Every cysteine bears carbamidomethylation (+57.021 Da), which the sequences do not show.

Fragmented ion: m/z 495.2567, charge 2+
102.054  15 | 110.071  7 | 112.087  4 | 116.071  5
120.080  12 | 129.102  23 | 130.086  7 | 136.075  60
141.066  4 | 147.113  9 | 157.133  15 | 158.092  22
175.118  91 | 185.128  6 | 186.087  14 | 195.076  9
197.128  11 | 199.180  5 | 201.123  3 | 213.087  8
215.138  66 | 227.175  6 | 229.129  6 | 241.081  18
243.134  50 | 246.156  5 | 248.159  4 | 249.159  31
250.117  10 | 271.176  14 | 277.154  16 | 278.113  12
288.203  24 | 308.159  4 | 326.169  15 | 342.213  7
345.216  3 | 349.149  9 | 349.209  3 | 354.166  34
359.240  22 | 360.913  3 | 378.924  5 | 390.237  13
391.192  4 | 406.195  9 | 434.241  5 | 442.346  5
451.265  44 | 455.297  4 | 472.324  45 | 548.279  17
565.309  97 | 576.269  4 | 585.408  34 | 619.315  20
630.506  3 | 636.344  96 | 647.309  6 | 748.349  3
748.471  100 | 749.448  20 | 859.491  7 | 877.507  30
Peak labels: immonium E (102.05), immonium R-NH3 (112.09), immonium Y (136.08), int LA-CO (157.13), y1-NH3+ (158.09), y1+ (175.12), int LA (185.13), int AN (186.09), a2+ (213.09), int EL-CO (215.14), b2+ (241.08), int EL (243.13), int YI-CO (249.16), int NY-CO (250.12), y2-NH3+ (271.18), int YI (277.15), int NY (278.11), y2+ (288.20), a3+ (326.17), int ANY (349.15), b3+ (354.17), y3-NH3+ (434.24), y3+ (451.27), y4-NH3+ (548.28), y4+ (565.31), y5-NH3+ (619.32), y5+ (636.34)
Putative peptide: [Gln->pyro-Glu]-QELANYIR - confident
Error: +1.1 ppm | Intensity explained: 64% | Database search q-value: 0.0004 | Protein: Extracellular solute-binding protein (HMPREF9195_01129, A0AA87NQK7) | Protein positions: 507-514

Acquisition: Conditions of this sample: material: cell pellet. Enzyme used for proteolysis: trypsin. Instrument: Q Exactive.